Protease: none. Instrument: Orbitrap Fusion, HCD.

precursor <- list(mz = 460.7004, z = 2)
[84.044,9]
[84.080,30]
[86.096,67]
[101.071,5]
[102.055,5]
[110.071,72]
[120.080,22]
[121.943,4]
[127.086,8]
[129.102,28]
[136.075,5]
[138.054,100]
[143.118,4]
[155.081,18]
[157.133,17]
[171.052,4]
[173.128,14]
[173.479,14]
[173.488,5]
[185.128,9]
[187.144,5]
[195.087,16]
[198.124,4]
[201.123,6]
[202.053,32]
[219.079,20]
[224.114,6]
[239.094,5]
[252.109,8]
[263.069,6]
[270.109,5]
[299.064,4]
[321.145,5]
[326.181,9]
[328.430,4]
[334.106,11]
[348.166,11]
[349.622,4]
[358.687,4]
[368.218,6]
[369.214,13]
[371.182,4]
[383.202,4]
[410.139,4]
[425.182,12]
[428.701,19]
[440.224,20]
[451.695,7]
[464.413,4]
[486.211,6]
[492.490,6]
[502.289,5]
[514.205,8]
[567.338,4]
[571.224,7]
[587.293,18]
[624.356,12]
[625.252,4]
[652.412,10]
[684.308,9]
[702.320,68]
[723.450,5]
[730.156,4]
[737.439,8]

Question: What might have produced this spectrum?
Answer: AM(ox)DFGGHGL [99%]

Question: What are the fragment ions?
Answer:
326.18  y3
383.20  y4
440.22  y5
587.29  y6
702.32  y7
425.18  y8^2
219.08  b2
334.11  b3
684.31  y7-H2O
155.08  b2-CH4SO
270.11  b3-CH4SO
428.70  p-CH4SO^2
451.70  p-H2O^2
252.11  int. GGH
410.14  int. M(ox)DF
86.10  imm. L/I
110.07  imm. H
120.08  imm. F

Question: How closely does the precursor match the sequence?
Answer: We calculate m/z 460.7002, so the error is +0.5 ppm.

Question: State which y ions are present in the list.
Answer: y3, y4, y5, y6, y7 and y8.

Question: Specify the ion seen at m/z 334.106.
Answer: At m/z 334.106 the ion is b3, which denotes the first 3 residues (AMD), charge 1+.

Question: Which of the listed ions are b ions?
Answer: b2 and b3.